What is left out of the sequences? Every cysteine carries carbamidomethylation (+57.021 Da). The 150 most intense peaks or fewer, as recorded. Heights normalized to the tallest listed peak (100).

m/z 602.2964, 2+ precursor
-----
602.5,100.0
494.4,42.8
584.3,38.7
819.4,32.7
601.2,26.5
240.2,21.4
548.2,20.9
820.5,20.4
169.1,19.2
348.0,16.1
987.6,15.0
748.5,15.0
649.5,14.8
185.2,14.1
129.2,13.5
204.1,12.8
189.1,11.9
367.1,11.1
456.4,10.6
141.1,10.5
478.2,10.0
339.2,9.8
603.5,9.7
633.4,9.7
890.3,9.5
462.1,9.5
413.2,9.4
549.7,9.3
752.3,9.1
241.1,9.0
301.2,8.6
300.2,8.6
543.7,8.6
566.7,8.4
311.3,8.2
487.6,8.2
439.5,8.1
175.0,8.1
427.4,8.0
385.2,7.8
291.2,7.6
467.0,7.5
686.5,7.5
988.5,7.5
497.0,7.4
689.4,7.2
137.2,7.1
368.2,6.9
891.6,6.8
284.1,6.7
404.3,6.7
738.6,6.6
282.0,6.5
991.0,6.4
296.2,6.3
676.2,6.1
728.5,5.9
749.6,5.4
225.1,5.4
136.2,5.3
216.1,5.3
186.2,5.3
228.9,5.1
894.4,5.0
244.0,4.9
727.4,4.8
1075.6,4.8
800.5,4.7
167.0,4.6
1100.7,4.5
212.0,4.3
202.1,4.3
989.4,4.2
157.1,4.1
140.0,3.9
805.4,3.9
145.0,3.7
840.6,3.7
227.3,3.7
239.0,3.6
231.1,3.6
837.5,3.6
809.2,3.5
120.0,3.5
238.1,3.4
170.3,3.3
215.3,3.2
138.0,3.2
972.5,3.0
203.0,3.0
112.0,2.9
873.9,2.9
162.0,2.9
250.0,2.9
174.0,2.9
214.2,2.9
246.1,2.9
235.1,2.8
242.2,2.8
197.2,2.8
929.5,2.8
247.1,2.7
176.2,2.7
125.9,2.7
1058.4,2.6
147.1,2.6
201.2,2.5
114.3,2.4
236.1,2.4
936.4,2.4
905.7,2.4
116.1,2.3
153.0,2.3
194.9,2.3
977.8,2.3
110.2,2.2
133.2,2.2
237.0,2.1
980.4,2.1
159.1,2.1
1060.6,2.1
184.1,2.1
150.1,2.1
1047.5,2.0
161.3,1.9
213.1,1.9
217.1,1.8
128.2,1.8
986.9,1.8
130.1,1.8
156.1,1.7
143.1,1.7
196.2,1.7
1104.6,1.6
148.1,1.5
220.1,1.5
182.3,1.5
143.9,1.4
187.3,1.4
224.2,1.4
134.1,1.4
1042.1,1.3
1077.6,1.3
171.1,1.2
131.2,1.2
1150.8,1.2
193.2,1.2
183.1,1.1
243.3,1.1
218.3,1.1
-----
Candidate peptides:
1. DTPAAVTAEGSGK (secure)
Modified residues: none
Formula: C49H82N14O21
Monoisotopic mass: 1202.5779 Da
Mass error: +0.3 ppm
Matched intensity: 28%
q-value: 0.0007
Organism: Homo sapiens
Residues whose order the peaks leave open: D1-T2
Fragment ions:
- y1, 147.1
- y2, 204.1
- y3, 291.2
- y4, 348.0
- y6, 548.2
- y7, 649.5
- y8, 748.5
- y9, 819.4
- y10, 890.3
- y11, 987.6
- y11^2+, 494.4
- b4, 385.2
- b5, 456.4
- b8, 727.4
- y1-H2O, 129.2
- b3-H2O, 296.2
- b4-H2O, 367.1
- a2, 189.1
- y8 isotope, 749.6
- y9 isotope, 820.5
- y11 isotope, 988.5

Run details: This sample is of Homo sapiens origin. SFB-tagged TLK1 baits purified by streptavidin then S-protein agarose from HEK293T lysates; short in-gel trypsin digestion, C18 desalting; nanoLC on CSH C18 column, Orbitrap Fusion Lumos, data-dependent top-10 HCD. Experimental condition: strain: HEK293T; material: cells; treatment: tandem affinity purification with SFB-TLK1 bait; extract: streptavidin and S-protein affinity purified complexes. Proteins were proteolysed with trypsin. The instrument used was Orbitrap Fusion Lumos. Fragments were measured at unit resolution, so match them within 0.5 m/z.